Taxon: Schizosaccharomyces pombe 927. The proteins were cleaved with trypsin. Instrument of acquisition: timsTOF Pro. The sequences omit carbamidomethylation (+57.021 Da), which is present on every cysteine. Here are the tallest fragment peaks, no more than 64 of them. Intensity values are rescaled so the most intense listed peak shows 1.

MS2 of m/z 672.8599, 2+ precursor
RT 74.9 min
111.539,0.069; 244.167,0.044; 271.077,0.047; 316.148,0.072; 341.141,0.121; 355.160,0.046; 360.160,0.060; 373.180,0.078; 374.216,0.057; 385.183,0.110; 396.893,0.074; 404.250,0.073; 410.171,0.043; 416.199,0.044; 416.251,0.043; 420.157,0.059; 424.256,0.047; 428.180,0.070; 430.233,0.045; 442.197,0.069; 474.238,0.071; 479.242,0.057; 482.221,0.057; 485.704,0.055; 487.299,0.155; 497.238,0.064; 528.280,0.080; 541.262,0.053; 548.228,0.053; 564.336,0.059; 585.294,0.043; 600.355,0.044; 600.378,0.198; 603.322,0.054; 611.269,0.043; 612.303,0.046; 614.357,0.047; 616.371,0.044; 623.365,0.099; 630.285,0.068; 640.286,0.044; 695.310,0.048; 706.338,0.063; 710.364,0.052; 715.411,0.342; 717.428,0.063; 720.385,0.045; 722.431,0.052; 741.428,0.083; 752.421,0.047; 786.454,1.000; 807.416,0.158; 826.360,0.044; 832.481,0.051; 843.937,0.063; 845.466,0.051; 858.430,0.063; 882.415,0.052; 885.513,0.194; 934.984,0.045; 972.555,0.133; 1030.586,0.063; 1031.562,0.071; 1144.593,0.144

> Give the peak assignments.
374.216 = y(3); 487.299 = y(4); 600.378 = y(5); 715.411 = y(6); 786.454 = y(7); 885.513 = y(8); 972.555 = y(9); 1144.593 = y(11); 316.148 = b(3); 858.430 = b(9); 355.160 = b(4)-18; 442.197 = b(5)-18; 541.262 = b(6)-18; 612.303 = b(7)-18

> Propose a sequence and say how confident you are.
SIDGSVADLIQAR
Match confidence: confident, 99%

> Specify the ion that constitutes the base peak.
The peak at m/z 786.454 is assigned to y(7), which represents the last 7 residues (ADLIQAR), charge 1+.

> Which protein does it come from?
Charged multivesicular body protein 7 (cmp7, O94730), residues 247 to 259.

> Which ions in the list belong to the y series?
y3, y4, y5, y6, y7, y8, y9 and y11.

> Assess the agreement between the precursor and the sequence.
Computed m/z 672.8595, giving +0.6 ppm error.